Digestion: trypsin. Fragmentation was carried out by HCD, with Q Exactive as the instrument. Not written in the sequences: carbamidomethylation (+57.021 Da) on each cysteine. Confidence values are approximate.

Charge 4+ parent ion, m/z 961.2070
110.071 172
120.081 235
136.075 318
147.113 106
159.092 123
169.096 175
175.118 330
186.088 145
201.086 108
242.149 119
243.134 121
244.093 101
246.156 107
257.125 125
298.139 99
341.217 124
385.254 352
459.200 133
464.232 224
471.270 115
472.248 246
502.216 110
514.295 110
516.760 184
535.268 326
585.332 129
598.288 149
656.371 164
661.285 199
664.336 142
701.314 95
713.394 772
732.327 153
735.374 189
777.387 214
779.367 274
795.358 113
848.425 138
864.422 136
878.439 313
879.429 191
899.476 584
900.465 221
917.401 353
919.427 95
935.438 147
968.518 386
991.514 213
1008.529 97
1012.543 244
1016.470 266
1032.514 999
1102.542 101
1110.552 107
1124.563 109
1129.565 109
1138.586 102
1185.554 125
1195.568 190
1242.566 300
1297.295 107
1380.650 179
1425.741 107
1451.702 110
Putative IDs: none found